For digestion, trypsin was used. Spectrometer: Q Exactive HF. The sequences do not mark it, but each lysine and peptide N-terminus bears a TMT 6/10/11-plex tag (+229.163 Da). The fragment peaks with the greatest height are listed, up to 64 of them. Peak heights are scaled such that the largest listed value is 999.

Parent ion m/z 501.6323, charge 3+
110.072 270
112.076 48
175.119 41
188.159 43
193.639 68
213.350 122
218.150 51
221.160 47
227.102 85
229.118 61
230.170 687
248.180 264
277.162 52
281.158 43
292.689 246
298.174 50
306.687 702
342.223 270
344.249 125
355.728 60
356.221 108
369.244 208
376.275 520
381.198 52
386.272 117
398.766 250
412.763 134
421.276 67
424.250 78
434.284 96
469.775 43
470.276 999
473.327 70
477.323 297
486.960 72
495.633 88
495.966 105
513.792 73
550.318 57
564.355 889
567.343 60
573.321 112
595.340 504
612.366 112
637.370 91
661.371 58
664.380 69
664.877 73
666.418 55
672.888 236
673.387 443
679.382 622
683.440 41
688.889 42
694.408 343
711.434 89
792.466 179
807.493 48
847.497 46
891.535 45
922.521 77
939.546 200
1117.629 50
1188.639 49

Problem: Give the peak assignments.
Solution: y1 at 376.275; y2 at 477.323; y3 at 564.355; y4 at 679.382; y5 at 792.466; y6 at 891.535; y8 at 1117.629; b1 at 386.272; b1^2 at 193.639; b3 at 612.366; b3^2 at 306.687; b4 at 711.434; b4^2 at 356.221; b5^2 at 412.763; b6 at 939.546; b6^2 at 470.276; b7^2 at 513.792; y4-H2O at 661.371; y8-H2O^2 at 550.318; b3-NH3 at 595.340; b3-NH3^2 at 298.174; b4-NH3 at 694.408; b5-NH3 at 807.493; b6-NH3 at 922.521; a4 at 683.440; parent-H2O^3 at 495.633; int. PE at 227.102; int. EV at 229.118; cleaved tag at 230.170; parent-H2O^3+i at 495.966

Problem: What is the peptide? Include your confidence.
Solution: RPEVLDSTK (confident, 99%)

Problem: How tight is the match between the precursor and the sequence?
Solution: Expected m/z 501.6363; deviation -7.9 ppm.

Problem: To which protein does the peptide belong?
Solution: Cytochrome b-c1 complex subunit Rieske, mitochondrial (UQCRFS1, F6QGE9), residues 93 to 101; the same sequence is also encoded elsewhere (other genes: 1).